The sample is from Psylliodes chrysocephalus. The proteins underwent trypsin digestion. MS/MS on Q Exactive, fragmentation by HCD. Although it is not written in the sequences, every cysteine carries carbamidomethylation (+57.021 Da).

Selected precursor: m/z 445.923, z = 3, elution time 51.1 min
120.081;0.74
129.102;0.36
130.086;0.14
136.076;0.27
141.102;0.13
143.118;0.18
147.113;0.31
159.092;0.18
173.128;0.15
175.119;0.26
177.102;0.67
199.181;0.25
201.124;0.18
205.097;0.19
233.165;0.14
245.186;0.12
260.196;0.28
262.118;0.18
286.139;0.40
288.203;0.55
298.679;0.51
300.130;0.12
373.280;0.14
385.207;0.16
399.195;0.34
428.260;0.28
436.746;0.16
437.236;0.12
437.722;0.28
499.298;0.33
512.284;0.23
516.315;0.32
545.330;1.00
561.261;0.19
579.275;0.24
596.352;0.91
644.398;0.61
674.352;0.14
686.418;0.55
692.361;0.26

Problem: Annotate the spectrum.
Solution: y1 +K 147.113; y2 +I 260.196; y3 +L 373.280; y5 +GD 545.330; y6 +V 644.398; b5 579.275; b6 +L 692.361; y1-H2O 129.102; y1-NH3 130.086; b5-H2O 561.261; b6-H2O 674.352; int(GDL) 286.139; int(LVGD) 385.207; imm. F 120.081

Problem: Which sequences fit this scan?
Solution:
- SKFESLVGDLIK: secure
Further peaks fit a co-eluting peptide: NANVIIIPAGVPR (3+), giving y1 175.119; b3 300.130; b4 399.195; y4 428.260; y5 499.298; b5 512.284; y6 596.352